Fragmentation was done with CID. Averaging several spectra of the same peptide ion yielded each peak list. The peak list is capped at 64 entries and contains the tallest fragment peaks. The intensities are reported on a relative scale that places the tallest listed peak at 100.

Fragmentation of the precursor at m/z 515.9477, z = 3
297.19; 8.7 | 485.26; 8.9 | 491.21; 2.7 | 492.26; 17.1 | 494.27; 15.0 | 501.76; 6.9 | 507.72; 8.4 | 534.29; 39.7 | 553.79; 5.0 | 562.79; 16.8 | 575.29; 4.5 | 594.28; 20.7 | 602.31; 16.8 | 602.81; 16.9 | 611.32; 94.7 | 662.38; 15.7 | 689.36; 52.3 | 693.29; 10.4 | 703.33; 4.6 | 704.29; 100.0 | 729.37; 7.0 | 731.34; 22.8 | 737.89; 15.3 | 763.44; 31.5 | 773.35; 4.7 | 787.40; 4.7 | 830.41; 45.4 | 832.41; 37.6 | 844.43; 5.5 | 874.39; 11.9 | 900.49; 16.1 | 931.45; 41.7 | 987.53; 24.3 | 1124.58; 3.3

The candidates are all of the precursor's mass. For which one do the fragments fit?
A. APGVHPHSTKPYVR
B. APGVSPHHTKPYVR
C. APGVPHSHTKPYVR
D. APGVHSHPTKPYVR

APGVPHSHTKPYVR, listed as C.

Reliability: firm
Assignments: y8-H2O²⁺ 485.26, y13³⁺ 492.26, y8²⁺ 494.27, y4 534.29, y9-H2O²⁺ 553.79, y9²⁺ 562.79, int(PGVPHS) 575.29, y10-H2O²⁺ 602.31, y10-NH3²⁺ 602.81, y10²⁺ 611.32, y5 662.38, y12²⁺ 689.36, y13-NH3²⁺ 729.37, y13²⁺ 737.89, y6 763.44, y7 900.49, y8 987.53, y9 1124.58